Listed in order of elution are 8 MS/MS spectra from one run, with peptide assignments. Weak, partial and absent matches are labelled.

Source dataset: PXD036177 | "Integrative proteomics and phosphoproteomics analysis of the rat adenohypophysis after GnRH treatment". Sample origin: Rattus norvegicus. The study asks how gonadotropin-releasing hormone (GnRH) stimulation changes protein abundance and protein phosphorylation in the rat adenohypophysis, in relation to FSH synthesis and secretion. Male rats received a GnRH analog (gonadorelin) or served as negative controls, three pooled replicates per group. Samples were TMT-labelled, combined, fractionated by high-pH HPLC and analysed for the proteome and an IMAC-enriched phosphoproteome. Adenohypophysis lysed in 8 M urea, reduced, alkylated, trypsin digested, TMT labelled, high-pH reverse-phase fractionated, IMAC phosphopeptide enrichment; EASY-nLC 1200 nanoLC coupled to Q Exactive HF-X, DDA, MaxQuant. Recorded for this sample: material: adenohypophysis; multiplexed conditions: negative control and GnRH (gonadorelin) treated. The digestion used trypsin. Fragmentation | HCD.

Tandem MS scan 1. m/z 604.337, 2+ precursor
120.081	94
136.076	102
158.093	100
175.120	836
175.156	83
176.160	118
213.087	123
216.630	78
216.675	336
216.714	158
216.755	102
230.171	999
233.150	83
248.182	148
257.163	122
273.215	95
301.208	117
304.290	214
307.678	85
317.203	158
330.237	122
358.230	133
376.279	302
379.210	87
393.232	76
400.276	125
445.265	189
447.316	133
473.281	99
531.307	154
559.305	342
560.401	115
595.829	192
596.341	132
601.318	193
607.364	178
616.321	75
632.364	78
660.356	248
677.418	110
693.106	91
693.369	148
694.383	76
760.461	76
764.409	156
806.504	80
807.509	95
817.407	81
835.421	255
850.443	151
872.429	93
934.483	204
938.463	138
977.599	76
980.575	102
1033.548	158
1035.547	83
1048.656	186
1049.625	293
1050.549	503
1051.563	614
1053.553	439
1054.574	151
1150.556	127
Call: [+229.1629]-QNEFSVVR (50%) or something unlisted (50%)
Marked peaks: {"120.081": "F immonium", "158.093": "y_1-NH3", "175.120": "y_1", "230.171": "tag ion", "257.163": "y_2-NH3", "330.237": "a_1", "358.230": "b_1", "595.829": "parent-NH3(2+)", "601.318": "b_3", "607.364": "y_5", "817.407": "b_5-H2O", "835.421": "b_5", "850.443": "y_7", "934.483": "b_6", "1033.548": "b_7"}

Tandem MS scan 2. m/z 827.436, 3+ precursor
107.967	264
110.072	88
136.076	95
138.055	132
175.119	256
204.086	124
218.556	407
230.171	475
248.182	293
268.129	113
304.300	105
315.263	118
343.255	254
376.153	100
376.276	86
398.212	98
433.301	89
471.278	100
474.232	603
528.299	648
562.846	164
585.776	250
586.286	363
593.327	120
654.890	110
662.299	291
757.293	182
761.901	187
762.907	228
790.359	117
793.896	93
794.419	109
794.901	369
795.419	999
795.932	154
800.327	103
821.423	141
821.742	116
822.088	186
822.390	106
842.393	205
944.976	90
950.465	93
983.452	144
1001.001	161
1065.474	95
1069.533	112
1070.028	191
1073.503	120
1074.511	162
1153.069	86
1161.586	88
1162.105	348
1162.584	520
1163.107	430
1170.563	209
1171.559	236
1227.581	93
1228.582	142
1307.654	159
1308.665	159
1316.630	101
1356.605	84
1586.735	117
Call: [+229.1629]-IHTGEK[+229.1629]PFEC[+57.0215]TEC[+57.0215]GK[+229.1629] (90%)
Elemental formula: C99[13C]12H177N24[15N]3O32S2
Explained intensity: 18%
Marked peaks: {"110.072": "H immonium", "230.171": "tag ion", "315.263": "a_1", "343.255": "b_1", "376.276": "y_1", "433.301": "y_2", "562.846": "b_6(2+)", "593.327": "y_3", "821.423": "parent-H2O(3+)", "950.465": "y_12(2+)", "983.452": "y_6", "1001.001": "y_13(2+)", "1069.533": "y_14(2+)", "1070.028": "y_14(2+) 13C", "1356.605": "y_9"}

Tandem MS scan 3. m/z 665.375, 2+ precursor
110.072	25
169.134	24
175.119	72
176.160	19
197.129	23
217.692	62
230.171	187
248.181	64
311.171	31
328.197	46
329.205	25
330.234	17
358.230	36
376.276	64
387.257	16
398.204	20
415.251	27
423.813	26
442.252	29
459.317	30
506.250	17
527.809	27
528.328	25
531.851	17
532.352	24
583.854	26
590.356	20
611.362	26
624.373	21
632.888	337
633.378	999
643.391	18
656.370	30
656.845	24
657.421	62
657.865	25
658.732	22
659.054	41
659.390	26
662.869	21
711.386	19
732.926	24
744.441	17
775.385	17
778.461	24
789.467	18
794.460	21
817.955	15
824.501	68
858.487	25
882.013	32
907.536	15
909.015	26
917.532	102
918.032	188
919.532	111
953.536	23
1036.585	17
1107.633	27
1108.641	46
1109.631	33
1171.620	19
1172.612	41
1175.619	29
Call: [+229.1629]-M[+15.9949]EPATPLAVR (90%)
Elemental formula: C55[13C]4H101N14[15N]O17S
Explained intensity: 42%
From protein: Rab3 GTPase-activating protein non-catalytic subunit (Rab3gap2, Q5U1Z0)
Taxon: Rattus norvegicus
Marked peaks: {"175.119": "y_1", "230.171": "tag ion", "328.197": "y_3-NH3", "442.252": "b_2-CH4SO", "506.250": "b_2", "633.378": "parent-CH4SO(2+)", "656.370": "parent-H2O(2+)", "711.386": "b_5-CH4SO", "775.385": "b_5", "824.501": "y_8", "953.536": "y_9"}

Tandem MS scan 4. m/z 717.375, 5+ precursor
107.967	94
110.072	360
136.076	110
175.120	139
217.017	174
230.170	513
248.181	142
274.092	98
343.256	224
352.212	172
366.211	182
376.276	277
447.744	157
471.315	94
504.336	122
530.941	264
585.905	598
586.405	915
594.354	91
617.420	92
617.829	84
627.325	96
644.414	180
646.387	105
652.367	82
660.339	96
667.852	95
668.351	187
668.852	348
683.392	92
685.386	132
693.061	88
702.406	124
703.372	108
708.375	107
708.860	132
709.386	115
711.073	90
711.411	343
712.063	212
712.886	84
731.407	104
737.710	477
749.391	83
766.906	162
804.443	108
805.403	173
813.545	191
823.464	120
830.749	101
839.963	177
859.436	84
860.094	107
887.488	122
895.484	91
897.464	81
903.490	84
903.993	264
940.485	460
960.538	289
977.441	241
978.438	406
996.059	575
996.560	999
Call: none found

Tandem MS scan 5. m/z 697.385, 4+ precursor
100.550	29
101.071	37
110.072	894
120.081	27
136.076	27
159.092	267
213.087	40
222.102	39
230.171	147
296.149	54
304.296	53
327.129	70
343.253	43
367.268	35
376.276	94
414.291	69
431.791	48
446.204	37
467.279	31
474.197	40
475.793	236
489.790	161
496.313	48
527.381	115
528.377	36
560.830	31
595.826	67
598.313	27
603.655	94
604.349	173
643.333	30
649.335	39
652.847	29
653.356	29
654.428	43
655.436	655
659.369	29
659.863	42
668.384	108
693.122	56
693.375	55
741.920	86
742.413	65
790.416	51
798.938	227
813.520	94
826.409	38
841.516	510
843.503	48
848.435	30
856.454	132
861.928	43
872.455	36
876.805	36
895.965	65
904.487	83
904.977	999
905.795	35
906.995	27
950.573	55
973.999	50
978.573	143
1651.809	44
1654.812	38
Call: [+229.1629]-LALQWHPDNFQSEEEK[+229.1629]K[+229.1629] (99%)
Elemental formula: C118[13C]12H199N28[15N]3O36
Explained intensity: 83%
From protein: DnaJ homolog subfamily C member 3 (Dnajc3, Q9R0T3)
Taxon: Rattus norvegicus
Marked peaks: {"101.071": "Q immonium", "110.072": "H immonium", "120.081": "F immonium", "159.092": "W immonium", "213.087": "int. PD", "230.171": "tag ion", "327.129": "int. PDN", "343.253": "b_1", "367.268": "y_2(2+)", "376.276": "y_1", "414.291": "b_2", "431.791": "y_3(2+)", "474.197": "int. PDNF", "489.790": "b_6(2+)", "496.313": "y_4(2+)", "527.381": "b_3", "560.830": "y_5(2+)", "595.826": "b_8(2+)", "603.655": "y_11(3+)", "604.349": "y_6(2+)", "649.335": "y_12(3+)", "652.847": "b_9(2+)", "655.436": "b_4", "659.369": "y_7-H2O(2+)", "659.863": "y_7-NH3(2+)", "668.384": "y_7(2+)", "693.122": "parent-NH3(4+)", "693.375": "parent-NH3(4+) 13C", "741.920": "y_8(2+)", "790.416": "b_11(2+)", "798.938": "y_9(2+)", "813.520": "a_5", "841.516": "b_5", "856.454": "y_10(2+)", "895.965": "y_11-H2O(2+)", "904.977": "y_11(2+)", "950.573": "a_6", "978.573": "b_6"}

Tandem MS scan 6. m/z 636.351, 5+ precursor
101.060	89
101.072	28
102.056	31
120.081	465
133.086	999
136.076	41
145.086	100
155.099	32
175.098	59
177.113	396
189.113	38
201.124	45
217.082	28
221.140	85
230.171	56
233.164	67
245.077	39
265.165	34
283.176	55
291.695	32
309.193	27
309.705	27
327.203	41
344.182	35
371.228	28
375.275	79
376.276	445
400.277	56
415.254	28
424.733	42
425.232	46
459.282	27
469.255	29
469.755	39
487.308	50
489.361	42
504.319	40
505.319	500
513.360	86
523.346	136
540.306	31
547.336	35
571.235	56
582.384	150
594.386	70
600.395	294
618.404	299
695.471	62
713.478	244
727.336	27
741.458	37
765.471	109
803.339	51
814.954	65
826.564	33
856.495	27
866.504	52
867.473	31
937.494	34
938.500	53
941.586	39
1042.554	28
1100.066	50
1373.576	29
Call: [+229.1629]-GIISILDEEC[+57.0215]LRPGEATDLTFLEK[+229.1629] (99%)
Elemental formula: C135[13C]8H235N31[15N]2O45S
Explained intensity: 51%
From protein: Unconventional myosin-Ic (Myo1c, Q63355)
Taxon: Rattus norvegicus
Marked peaks: {"102.056": "E immonium", "120.081": "F immonium", "201.124": "int. IS", "217.082": "int. TD", "230.171": "tag ion", "245.077": "int. DE", "309.705": "y_3(2+)", "376.276": "y_1", "400.277": "b_2", "487.308": "y_2-H2O", "505.319": "y_2", "513.360": "b_3", "571.235": "int. PGEATD", "582.384": "b_4-H2O", "600.395": "b_4", "618.404": "y_3", "695.471": "b_5-H2O", "713.478": "b_5", "765.471": "y_4", "814.954": "b_12(2+)", "826.564": "b_6", "941.586": "b_7", "1042.554": "b_17(2+)", "1100.066": "b_18(2+)"}

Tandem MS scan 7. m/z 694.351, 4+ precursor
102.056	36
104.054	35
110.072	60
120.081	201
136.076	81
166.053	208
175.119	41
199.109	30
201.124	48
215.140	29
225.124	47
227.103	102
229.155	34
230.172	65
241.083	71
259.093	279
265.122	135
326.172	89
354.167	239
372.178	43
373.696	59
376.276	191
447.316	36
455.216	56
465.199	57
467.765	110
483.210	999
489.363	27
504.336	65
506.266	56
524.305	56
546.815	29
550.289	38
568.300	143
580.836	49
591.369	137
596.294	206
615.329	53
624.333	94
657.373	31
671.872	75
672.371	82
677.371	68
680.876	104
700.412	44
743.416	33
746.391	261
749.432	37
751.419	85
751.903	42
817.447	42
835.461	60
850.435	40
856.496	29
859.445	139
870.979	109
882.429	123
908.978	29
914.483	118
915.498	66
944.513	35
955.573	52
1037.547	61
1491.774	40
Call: [+229.1629]-LGIDDLVHFDFM[+15.9949]DPPAPETLMR (90%)
Elemental formula: C122[13C]4H193N28[15N]O37S2
Explained intensity: 20%
From protein: RNA helicase (Dhx15, D3ZD97)
Taxon: Rattus norvegicus
Marked peaks: {"102.056": "E immonium", "104.054": "M immonium", "110.072": "H immonium", "120.081": "F immonium", "175.119": "y_1", "230.172": "tag ion", "373.696": "y_6(2+)", "506.266": "y_9(2+)", "546.815": "b_8(2+)", "743.416": "b_5", "746.391": "y_6", "856.496": "b_6", "882.429": "b_13(2+)", "914.483": "y_8", "955.573": "b_7"}

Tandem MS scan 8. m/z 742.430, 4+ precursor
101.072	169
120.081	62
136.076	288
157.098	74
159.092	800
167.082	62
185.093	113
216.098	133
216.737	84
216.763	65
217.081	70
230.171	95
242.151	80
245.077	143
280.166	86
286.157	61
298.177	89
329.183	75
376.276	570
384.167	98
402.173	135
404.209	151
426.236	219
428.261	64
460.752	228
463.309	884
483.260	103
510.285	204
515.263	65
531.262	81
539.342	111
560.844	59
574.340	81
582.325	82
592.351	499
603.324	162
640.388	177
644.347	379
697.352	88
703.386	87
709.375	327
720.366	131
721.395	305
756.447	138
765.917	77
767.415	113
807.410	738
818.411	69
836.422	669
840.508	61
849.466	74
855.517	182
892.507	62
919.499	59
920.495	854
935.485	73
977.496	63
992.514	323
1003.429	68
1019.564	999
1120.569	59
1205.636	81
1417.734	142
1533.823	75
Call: [+229.1629]-LQVGEVVTTIPTIGFNVETVTYK[+229.1629] (90%)
Elemental formula: C131[13C]8H226N28[15N]2O40
Explained intensity: 15%
From protein: ADP-ribosylation factor-like protein 1 (Arl1, P61212)
Taxon: Rattus norvegicus
Marked peaks: {"101.072": "Q immonium", "120.081": "F immonium", "136.076": "Y immonium", "230.171": "tag ion", "376.276": "y_1", "539.342": "y_2", "640.388": "y_3", "756.447": "b_5", "840.508": "y_5", "849.466": "y_13(2+)", "855.517": "b_6"}